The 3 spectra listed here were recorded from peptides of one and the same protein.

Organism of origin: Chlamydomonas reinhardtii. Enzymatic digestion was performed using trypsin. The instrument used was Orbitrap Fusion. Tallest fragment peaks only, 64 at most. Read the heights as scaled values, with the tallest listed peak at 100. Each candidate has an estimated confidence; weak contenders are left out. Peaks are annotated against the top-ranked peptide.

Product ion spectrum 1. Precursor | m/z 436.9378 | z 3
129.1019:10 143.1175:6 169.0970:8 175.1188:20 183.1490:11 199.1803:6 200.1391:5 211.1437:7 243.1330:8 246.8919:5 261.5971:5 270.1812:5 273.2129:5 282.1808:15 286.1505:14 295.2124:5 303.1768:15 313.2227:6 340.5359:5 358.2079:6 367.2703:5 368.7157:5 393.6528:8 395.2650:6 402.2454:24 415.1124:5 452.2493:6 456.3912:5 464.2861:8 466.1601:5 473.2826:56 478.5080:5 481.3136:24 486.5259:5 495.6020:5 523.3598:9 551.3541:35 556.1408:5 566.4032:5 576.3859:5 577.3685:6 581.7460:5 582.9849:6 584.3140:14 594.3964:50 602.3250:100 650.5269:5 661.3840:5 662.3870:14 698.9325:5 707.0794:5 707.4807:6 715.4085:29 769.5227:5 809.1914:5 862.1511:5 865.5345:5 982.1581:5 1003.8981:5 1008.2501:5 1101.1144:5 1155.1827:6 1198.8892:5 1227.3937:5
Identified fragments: 175.1188 = y1 +R, 303.1768 = y2 +Q, 402.2454 = y3 +V, 473.2826 = y4 +A, 602.3250 = y5 +E, 715.4085 = y6 +I, 358.2079 = y6^2, 200.1391 = b2 +AK, 313.2227 = b3 +L, 481.3136 = b5 +PA, 594.3964 = b6 +L, 707.4807 = b7 +I, 286.1505 = y2-NH3, 584.3140 = y5-H2O, 295.2124 = b3-H2O, 464.2861 = b5-NH3, 576.3859 = b6-H2O, 577.3685 = b6-NH3, 566.4032 = a6, 169.0970 = PA internal, 183.1490 = LP-CO internal, 211.1437 = LP internal, 243.1330 = IE internal, 282.1808 = LPA internal, 395.2650 = LPAL internal
Plausible peptides:
* AKLPALIEAVQR - 99%

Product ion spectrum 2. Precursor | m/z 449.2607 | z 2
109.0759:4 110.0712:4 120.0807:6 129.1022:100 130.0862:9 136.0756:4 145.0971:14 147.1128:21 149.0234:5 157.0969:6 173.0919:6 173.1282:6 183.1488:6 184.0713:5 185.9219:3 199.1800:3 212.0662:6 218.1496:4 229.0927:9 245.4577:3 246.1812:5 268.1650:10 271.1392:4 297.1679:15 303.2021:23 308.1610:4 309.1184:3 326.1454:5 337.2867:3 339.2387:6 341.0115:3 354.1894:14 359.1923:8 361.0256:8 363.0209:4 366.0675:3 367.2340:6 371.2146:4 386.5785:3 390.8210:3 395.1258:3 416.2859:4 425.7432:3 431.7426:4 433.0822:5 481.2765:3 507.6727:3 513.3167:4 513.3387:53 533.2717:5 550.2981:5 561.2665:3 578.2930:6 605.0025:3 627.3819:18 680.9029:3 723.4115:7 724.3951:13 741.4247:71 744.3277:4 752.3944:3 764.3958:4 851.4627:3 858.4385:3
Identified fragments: 147.1128 = y1 +K, 246.1812 = y2 +V, 303.2021 = y3 +G, 416.2859 = y4 +I, 513.3387 = y5 +P, 627.3819 = y6 +N, 741.4247 = y7 +N, 371.2146 = y7^2, 157.0969 = b2 +GV, 271.1392 = b3 +N, 130.0862 = y1-NH3, 724.3951 = y7-NH3, 578.2930 = b6-NH3, 129.1022 = a2, 229.0927 = NN internal, 268.1650 = PIG internal, 326.1454 = NNP internal, 367.2340 = PIGV internal
Plausible peptides:
* GVNNPIGVK - 99%

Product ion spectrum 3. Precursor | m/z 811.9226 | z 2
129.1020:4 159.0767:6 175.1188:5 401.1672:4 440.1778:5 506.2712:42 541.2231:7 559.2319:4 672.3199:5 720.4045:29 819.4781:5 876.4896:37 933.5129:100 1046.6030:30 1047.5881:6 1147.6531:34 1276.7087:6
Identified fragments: 175.1188 = y1 +R, 506.2712 = y4 +PAY, 720.4045 = y6 +TL, 819.4781 = y7 +V, 876.4896 = y8 +G, 933.5129 = y9 +G, 1046.6030 = y10 +I, 1147.6531 = y11 +T, 1276.7087 = y12 +E, 159.0767 = b2 +SA, 559.2319 = b6-H2O, 672.3199 = b7-H2O
Plausible peptides:
* SASTETIGGVTLPAYR - 99%

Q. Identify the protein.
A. Phospho-2-dehydro-3-deoxyheptonate aldolase (CHLRE_17g726750v5, A8J6Q7).

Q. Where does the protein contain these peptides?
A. SASTETIGGVTLPAYR (165-180), GVNNPIGVK (329-337), AKLPALIEAVQR (376-387).

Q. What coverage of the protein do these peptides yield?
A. The coverage comes to 37 of 502 residues, or 7%.